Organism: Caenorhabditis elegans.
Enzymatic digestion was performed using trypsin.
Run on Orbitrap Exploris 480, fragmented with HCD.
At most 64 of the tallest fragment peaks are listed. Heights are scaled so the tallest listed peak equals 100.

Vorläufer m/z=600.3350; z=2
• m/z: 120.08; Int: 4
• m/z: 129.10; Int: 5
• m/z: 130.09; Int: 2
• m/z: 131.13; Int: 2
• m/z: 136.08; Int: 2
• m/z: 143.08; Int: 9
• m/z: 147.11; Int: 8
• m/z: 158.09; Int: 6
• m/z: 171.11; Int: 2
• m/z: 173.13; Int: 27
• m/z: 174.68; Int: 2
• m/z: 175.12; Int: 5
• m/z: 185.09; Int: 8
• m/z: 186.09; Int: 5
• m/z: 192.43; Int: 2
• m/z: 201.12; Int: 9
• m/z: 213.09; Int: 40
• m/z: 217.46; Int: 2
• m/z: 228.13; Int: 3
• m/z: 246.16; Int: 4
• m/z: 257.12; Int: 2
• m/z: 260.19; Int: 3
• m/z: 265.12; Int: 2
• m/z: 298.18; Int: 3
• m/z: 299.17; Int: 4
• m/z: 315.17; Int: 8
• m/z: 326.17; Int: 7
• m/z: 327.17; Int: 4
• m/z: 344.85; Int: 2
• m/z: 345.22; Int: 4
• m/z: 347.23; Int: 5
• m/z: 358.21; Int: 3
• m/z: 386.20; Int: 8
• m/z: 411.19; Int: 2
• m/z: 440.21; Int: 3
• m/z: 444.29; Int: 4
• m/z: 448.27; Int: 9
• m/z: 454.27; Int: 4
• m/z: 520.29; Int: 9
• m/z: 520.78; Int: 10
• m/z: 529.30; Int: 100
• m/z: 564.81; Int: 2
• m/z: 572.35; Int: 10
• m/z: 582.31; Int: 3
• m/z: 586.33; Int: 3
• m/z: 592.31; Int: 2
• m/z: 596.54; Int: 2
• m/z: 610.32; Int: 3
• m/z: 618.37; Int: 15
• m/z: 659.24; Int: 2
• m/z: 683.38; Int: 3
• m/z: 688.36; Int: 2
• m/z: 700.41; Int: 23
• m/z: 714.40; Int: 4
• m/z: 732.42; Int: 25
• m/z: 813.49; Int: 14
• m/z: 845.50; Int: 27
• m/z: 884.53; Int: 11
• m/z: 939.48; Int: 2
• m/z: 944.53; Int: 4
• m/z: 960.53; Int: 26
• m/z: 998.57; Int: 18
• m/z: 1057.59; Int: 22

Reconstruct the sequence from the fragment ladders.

The neutral mass of the precursor (m/z 600.3350, 2+) is 1198.655 Da.

Reading from the C-terminal end, the y series starts at water plus a proton (19.018):
y1 147.11: +128.09 = K
y2 260.19: +113.08 = L/I
y3 347.23: +87.04 = S
y4 448.27: +101.04 = T
y6 618.37: +170.10 = a gap that fits A + V, or G + L/I (order open)
y7 732.42: +114.05 = N
y8 845.50: +113.08 = L/I
y9 960.53: +115.03 = D
y10 1057.59: +97.06 = P
Last y ion to whole peptide (MH+): 142.07 = perhaps A + A

Sequence with mass gaps: [142.07]PDLN[170.10]TSLK. Leu and Ile weigh the same, so both are written L.

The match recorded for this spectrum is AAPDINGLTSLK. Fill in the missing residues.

- AA: calculated 142.074, observed 142.07
- GL: calculated 170.106, observed 170.10
Its calculated mass is 1198.656 Da, and the precursor gives 1198.655.

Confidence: confident
Annotation:
- 129.10: y(1)-H2O
- 130.09: y(1)-NH3
- 143.08: b(2)
- 147.11: y(1)
- 171.11: int(GL)
- 173.13: int(SL-CO)
- 185.09: int(PD-CO)
- 201.12: int(SL)
- 213.09: int(PD)
- 228.13: int(IN)
- 260.19: y(2)
- 326.17: int(PDI)
- 347.23: y(3)
- 386.20: int(NGLT)
- 440.21: int(PDIN)
- 448.27: y(4)
- 520.29: y(10)-H2O²⁺
- 520.78: y(10)-NH3²⁺
- 529.30: y(10)²⁺
- 564.81: y(11)²⁺
- 610.32: int(PDINGL)
- 618.37: y(6)
- 732.42: y(7)
- 845.50: y(8)
- 960.53: y(9)
- 1057.59: y(10)